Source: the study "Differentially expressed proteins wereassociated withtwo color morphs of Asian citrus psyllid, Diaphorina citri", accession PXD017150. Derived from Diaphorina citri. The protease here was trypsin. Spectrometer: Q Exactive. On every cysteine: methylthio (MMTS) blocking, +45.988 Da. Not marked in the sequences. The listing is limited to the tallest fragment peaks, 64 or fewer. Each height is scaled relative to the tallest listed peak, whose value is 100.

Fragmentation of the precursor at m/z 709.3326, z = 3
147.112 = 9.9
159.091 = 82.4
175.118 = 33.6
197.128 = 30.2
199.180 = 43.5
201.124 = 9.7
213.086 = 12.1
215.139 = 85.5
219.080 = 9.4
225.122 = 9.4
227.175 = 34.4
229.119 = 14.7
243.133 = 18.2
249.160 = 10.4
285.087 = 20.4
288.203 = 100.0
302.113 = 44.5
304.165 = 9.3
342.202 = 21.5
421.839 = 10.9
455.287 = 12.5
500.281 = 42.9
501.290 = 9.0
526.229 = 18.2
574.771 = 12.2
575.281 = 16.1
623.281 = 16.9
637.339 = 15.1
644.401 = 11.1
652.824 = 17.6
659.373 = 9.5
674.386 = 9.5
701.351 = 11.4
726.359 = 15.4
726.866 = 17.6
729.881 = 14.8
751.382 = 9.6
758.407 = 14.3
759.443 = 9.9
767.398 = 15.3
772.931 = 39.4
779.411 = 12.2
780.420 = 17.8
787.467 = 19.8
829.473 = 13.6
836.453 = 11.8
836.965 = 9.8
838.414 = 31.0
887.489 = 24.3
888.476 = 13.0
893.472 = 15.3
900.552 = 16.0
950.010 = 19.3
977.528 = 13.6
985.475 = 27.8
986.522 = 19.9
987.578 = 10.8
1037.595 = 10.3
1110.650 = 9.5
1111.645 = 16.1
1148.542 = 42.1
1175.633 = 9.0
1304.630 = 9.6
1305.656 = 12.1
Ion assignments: 175.118 = y1 +R, 288.203 = y2 +L, 500.281 = y4 +PD, 637.339 = y5 +H, 751.382 = y6 +N, 838.414 = y7 +S, 985.475 = y8 +F, 1148.542 = y9 +Y, 574.771 = y9^2+, 1304.630 = y11 +GV, 652.824 = y11^2+, 726.359 = y12^2+ +F, 243.133 = b2 +EI, 225.122 = b2-18, 526.229 = b4-18, 215.139 = a2, 201.124 = DL-28 internal, 213.086 = PD internal, 229.119 = DL internal, 302.113 = WD internal, 304.165 = FGV internal, 159.091 = immonium W, 726.866 = y12^2+ M+1
ID: EIWDMFGVYFSNHPDLR (confident)
Chemical formula: C99H136N24O27S; Share of listed intensity explained: 51%; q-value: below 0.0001; Precursor neutral mass: 2124.976 Da